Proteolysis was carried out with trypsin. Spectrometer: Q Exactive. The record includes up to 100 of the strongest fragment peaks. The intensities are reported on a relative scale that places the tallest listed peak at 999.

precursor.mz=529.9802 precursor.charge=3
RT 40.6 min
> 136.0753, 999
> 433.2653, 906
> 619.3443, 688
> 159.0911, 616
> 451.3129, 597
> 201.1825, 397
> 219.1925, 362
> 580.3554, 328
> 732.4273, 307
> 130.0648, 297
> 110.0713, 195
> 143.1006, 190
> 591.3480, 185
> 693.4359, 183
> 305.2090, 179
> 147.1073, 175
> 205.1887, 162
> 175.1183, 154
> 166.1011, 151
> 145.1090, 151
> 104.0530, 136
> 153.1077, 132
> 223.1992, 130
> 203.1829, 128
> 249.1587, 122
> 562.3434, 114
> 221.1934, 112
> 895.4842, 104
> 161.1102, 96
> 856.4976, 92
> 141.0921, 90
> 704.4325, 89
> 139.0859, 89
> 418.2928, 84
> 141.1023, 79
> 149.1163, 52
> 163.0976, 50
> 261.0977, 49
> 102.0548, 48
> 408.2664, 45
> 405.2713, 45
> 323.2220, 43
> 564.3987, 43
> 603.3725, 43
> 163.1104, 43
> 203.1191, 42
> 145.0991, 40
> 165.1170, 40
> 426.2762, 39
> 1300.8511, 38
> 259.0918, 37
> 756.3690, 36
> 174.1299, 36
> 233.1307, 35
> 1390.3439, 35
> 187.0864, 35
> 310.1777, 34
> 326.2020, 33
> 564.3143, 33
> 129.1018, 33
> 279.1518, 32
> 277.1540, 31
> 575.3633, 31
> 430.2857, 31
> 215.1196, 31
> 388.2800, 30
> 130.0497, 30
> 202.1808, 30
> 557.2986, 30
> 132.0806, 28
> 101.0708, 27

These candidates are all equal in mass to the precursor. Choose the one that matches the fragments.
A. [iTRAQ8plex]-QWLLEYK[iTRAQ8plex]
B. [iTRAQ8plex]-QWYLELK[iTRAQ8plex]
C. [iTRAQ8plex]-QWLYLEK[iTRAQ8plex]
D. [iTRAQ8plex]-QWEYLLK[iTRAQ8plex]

C. Matching the b and y ions to the spectrum gives 5 for A, 6 for B, 8 for C and 4 for D.

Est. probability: 99%
Annotated peaks:
| m/z | ion |
|---|---|
| 451.3129 | y1 +K[iTRAQ8plex] |
| 580.3554 | y2 +E |
| 693.4359 | y3 +L |
| 856.4976 | y4 +Y |
| 433.2653 | b1 +[iTRAQ8plex]-Q |
| 619.3443 | b2 +W |
| 732.4273 | b3 +L |
| 895.4842 | b4 +Y |
| 562.3434 | y2-18 |
| 405.2713 | a1 |
| 591.3480 | a2 |
| 704.4325 | a3 |
| 249.1587 | LY-28 internal |
| 277.1540 | LY internal |
| 101.0708 | Imm-Q |
| 102.0548 | Imm-E |
| 136.0753 | Imm-Y |
| 159.0911 | Imm-W |
| 305.2090 | cleaved tag |